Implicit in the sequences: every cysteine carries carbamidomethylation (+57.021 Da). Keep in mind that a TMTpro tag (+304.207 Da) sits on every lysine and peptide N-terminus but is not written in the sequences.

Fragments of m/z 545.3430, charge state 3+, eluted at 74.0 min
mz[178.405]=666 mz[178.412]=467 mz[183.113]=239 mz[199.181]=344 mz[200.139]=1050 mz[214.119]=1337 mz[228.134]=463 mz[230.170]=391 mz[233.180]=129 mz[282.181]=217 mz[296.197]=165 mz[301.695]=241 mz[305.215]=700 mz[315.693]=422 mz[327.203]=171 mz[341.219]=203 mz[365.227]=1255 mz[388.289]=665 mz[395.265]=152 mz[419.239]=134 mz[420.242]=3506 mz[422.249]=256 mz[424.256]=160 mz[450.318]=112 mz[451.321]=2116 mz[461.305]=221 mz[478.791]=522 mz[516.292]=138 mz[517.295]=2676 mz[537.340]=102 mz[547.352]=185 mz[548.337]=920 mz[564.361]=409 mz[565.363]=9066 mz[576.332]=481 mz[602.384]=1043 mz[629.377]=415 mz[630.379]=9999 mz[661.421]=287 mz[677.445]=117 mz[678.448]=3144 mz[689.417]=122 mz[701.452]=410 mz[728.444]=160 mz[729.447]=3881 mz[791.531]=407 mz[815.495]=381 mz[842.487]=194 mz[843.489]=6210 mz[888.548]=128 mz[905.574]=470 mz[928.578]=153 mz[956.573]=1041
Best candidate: DPLVNLINK
Chance of being right: 99%
Precursor error: +0.7 ppm | Intensity explained: 85% | Backbone bonds with an ion: 8 of 8 | From protein: Scavenger receptor class B member 1 (SCARB1, Q8WTV0) | Protein positions: 185-193 | Protein's organism: Homo sapiens | Observed mass: 1633.007 Da | Residues whose order the peaks leave open: none
Annotated peaks:
NL-CO internal 200.139
VN internal 214.119
NL internal 228.134
intact tag 305.215
LVN internal 327.203
NLI internal 341.219
b1 420.242
PLVN internal 424.256
y1 451.321
b2 517.295
PLVNL internal 537.340
y2-H2O 547.352
y2-NH3 548.337
y2 565.363
a3 602.384
b3 630.379
y3-NH3 661.421
y3 678.448
a4 701.452
b4 729.447
y4 791.531
a5 815.495
b5 843.489
y5-NH3 888.548
y5 905.574
a6 928.578
b6 956.573

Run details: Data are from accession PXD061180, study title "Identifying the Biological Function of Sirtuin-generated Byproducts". organism=Homo sapiens. Sample details: strain: HCT116; material: cell lysate; extract: soluble fraction after 48-58 °C heat gradient; multiplexed treatments: water control, O-acetyl-ADP-ribose, ADP-ribose, nicotinamide, NAD, AMP (1 mM each). Proteolysis: trypsin. Instrument: Orbitrap Fusion Lumos; fragmentation: HCD.